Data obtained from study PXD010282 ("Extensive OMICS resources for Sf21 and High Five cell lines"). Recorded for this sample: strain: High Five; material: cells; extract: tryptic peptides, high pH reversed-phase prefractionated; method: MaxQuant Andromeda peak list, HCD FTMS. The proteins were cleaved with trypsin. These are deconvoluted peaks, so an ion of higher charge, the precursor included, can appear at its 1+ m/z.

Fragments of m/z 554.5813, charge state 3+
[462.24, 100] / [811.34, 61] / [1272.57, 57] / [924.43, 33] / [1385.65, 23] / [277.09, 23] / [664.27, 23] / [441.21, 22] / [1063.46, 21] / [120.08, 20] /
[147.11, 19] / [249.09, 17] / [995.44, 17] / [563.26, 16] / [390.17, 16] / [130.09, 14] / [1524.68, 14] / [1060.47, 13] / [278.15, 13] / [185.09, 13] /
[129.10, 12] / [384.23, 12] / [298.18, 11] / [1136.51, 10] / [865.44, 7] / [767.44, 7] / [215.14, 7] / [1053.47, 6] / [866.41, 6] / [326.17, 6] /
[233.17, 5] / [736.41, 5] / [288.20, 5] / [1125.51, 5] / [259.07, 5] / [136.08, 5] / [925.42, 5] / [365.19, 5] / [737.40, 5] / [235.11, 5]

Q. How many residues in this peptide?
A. 14 amino acid residues.

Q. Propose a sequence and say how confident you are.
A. M[+15.9949]EIFGGDRYDPSMK, probability 0.99

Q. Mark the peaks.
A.
- y1, 147.11
- y2, 278.15
- y3, 365.19
- y4, 462.24
- y10, 1125.51
- y10^2+, 563.26
- y11, 1272.57
- y12, 1385.65
- b2, 277.09
- b3, 390.17
- y1-H2O, 129.10
- y1-NH3, 130.09
- b2-H2O, 259.07
- b3-CH4SO, 326.17
- b10-CH4SO, 1136.51
- a2, 249.09
- PS internal, 185.09
- immonium F, 120.08
- immonium Y, 136.08

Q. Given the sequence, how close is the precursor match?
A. A theoretical m/z of 554.5815 puts the error at -0.3 ppm.

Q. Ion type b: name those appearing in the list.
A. b2 and b3.

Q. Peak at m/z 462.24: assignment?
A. The peak at m/z 462.24 belongs to y4, i.e. the last 4 residues (PSMK), charge 1+.

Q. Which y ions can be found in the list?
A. y1, y2, y3, y4, y10, y11 and y12.